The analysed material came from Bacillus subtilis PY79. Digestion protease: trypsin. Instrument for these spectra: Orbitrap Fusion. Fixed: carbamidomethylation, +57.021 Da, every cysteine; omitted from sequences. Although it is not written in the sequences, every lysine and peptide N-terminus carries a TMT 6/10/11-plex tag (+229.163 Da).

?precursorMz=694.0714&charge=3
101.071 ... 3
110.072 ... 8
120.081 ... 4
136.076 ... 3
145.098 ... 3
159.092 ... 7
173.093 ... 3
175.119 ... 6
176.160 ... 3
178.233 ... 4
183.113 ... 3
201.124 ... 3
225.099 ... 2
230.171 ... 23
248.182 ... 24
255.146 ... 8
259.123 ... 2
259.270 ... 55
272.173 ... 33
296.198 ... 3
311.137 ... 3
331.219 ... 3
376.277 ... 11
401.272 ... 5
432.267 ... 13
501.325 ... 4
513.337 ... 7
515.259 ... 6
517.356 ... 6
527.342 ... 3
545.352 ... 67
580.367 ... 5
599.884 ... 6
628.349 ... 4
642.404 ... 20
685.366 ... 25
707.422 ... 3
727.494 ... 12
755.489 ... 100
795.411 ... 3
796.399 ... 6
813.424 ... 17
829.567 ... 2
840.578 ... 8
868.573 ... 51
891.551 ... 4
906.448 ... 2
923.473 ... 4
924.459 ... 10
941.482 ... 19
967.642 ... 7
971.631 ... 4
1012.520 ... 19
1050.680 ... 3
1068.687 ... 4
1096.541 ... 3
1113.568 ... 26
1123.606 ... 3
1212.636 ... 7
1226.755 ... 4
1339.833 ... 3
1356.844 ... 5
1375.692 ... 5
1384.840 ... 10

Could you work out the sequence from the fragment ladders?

Taking the precursor at m/z 694.0714 with its charge of 3+, we get a neutral mass of 2079.192 Da.

y ladder, read from the C-terminal end, beginning with water plus a proton (19.018):
y1 175.119: +156.101 = R
y2 272.173: +97.054 = P
y4 515.259: +243.086 = a gap consistent with D + Q, or E + N, or G + W
y5 628.349: +113.090 = L/I
y6 685.366: +57.017 = G
y7 813.424: +128.058 = Q
y8 941.482: +128.058 = Q
y9 1012.520: +71.038 = A
y10 1113.568: +101.048 = T
y11 1212.636: +99.068 = V
Beyond the last y ion, up to the whole peptide (MH+): 867.56 = residues left unassigned

The b ladder begins at 1.007 (a proton) and is read from the N-terminus:
b1 331.219: +330.212 = T with the terminal +229.16
b2 432.267: +101.048 = T
b3 545.352: +113.085 = L/I
b4 642.404: +97.052 = P
b5 755.489: +113.085 = L/I
b6 868.573: +113.084 = L/I
b7 967.642: +99.069 = V
b8 1068.687: +101.045 = T

These singly charged ions give only part of the sequence: TTLPLLVTAQQGL{243.086}PR. Any L could be I.

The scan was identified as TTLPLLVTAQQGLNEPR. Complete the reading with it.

- NE: calculated 243.086, observed 243.086
Its calculated mass is 2079.189 Da, and the precursor gives 2079.192.

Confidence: near certain
Annotated peaks: 755.489 [b5+]; 545.352 [b3+]; 868.573 [b6+]; 272.173 [y2+]; 1113.568 [y10+]; 685.366 [y6+]; 230.171 [cleaved tag]; 642.404 [b4+]; 941.482 [y8+]; 1012.520 [y9+]; 813.424 [y7+]; 432.267 [b2+]; 727.494 [a5+]; 924.459 [y8-NH3+]; 255.146 [y2-NH3+]; 840.578 [a6+]; 967.642 [b7+]; 1212.636 [y11+]; 515.259 [y4+]; 796.399 [y7-NH3+]; 175.119 [y1+]; 517.356 [a3+]; 1068.687 [b8+]; 628.349 [y5+]; 923.473 [y8-H2O+]; 183.113 [internal-VT-H2O]; 527.342 [b3-H2O+]; 201.124 [internal-VT]; 145.098 [internal-TA-CO]; 1050.680 [b8-H2O+]; 795.411 [y7-H2O+]; 331.219 [b1+]; 1096.541 [y10-NH3+]; 101.071 [imm(Q)]; 173.093 [internal-TA]